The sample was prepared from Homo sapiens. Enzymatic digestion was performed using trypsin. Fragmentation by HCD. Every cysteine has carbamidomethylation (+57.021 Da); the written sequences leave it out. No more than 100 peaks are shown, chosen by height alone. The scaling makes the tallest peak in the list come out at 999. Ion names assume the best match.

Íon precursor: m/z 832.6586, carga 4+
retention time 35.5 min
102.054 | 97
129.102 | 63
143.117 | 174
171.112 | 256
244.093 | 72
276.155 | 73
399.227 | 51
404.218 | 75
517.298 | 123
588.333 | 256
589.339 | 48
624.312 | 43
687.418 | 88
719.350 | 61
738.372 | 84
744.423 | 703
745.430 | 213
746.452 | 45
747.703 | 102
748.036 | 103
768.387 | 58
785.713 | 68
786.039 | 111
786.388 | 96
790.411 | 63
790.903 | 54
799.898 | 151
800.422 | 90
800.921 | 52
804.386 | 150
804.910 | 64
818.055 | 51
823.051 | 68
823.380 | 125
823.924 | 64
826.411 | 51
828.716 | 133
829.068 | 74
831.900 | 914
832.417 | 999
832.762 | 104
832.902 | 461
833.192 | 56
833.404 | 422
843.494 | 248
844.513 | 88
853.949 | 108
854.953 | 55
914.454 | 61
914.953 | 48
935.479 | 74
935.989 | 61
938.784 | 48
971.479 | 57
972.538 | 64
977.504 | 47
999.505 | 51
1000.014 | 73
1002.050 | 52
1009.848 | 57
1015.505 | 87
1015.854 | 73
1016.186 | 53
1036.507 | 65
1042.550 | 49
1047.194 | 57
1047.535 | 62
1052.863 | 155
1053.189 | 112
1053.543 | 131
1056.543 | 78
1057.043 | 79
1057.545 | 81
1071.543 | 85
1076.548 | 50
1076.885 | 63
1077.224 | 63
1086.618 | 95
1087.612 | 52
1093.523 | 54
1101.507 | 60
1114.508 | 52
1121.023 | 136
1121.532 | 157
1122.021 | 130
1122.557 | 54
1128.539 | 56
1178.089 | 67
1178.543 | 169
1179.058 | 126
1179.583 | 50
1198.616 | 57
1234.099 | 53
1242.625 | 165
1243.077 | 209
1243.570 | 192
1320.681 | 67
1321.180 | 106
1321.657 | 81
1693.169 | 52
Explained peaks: 276.155 y2 +EK, 404.218 y3 +Q, 517.298 y4 +I, 588.333 y5 +A, 744.423 y7 +GV, 843.494 y8 +V, 972.538 y9 +E, 171.112 b2 +VA, 399.227 b4 +ID, 804.386 b14++, 999.505 b17++ +VYQ, 1121.023 b19++ +NE, 747.703 b19+++, 1178.543 b20++ +N[+0.9840], 786.039 b20+++, 1243.077 b21++ +E, 129.102 y1-H2O, 1198.616 y11-H2O, 143.117 a2, 102.054 imm E, 589.339 y5 M+1, 745.430 y7 M+1, 748.036 b19+++ M+1, 1000.014 b17++ M+1, 1121.532 b19++ M+1, 1243.570 b21++ M+1
Putative IDs:
#1 VAIDVGYRHIDCAHVYQNEN[+0.9840]EVGVAIQEK (50%)
#2 VAIDVGYRHIDCAHVYQNENEVGVAIQEK at M+1 (20%)
#3 VAIDVGYRHIDCAHVYQN[+0.9840]ENEVGVAIQEK (10%)
#4 VAIDVGYRHIDCAHVYQ[+0.9840]NENEVGVAIQEK (5%)
Organism: Homo sapiens